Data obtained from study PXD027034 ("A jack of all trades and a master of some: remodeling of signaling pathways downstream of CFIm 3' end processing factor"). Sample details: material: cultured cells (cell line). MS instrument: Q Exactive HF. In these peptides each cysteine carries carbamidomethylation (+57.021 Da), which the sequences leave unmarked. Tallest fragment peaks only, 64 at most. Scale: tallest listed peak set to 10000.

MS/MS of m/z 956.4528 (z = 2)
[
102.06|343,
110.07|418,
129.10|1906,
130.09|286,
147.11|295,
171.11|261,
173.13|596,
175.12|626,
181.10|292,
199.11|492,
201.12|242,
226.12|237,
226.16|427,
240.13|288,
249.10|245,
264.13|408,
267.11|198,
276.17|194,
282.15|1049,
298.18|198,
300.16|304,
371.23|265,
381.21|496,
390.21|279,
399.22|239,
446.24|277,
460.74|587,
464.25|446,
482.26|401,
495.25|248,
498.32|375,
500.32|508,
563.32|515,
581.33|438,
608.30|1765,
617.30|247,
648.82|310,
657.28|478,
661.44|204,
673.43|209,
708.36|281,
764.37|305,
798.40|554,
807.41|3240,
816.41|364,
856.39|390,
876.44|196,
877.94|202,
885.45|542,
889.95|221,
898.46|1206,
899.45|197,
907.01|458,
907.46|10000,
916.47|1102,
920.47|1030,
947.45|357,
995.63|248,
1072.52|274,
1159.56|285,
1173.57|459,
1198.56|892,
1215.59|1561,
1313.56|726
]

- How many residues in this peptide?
  Residues: 16.

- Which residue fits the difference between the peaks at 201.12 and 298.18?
  Difference 97.06, in line with proline (P) (residue mass 97.05).

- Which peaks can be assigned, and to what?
  102.06 E immonium, 171.11 int. PT-CO, 173.13 a2, 175.12 y1, 181.10 int. PT-H2O, 199.11 int. PT, 201.12 b2, 276.17 y2, 282.15 int. PTT-H2O, 298.18 b3, 300.16 int. PTT, 371.23 a4, 381.21 b4-H2O, 390.21 y3, 399.22 b4, 482.26 b5-H2O, 495.25 y8-H3PO4++, 581.33 b6-H2O, 608.30 y10-H3PO4++, 657.28 y10++, 708.36 y12-H3PO4++, 856.39 y14++, 907.46 parent-H3PO4++, 920.47 y7, 947.45 parent-H2O++, 1215.59 y10-H3PO4, 1313.56 y10

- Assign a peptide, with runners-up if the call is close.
  SLPTTVPES(+79.97)PNYRNTR
Confidence: 99%